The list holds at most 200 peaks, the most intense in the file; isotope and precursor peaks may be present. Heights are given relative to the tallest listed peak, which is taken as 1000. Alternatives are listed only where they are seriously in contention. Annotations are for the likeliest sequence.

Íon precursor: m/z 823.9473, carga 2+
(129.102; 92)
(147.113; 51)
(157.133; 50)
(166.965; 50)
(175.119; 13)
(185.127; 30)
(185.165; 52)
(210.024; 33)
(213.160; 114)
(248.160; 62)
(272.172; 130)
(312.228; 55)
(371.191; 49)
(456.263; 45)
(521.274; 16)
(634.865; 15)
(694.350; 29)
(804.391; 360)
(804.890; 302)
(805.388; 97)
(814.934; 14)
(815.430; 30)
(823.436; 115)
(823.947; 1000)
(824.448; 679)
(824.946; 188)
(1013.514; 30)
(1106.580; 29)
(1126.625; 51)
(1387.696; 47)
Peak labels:
mz,ion
129.102,y1-H2O
147.113,y1
248.160,y2
521.274,y4
814.934,prec-H2O²⁺
815.430,prec-NH3²⁺
823.947,prec²⁺
824.448,prec²⁺ iso1
824.946,prec²⁺ iso2
1126.625,b11
Rank 1: RAIDVNSISGIC(+57.02)LTK
Match confidence: possible
Competing matches: RAIDVNSISGLC(+57.02)LTK - possible
Observed mass: 1645.880 Da

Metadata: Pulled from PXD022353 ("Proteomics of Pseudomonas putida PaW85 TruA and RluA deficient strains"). Organism of origin: Pseudomonas putida KT2440. Conditions of this sample: strain: PaW85 (KT2440 isogenic); material: whole cells; genotype: wild type; medium: M9 glucose + casamino acids; time: mid-log phase. Digestion: trypsin. Spectra from LTQ Orbitrap XL.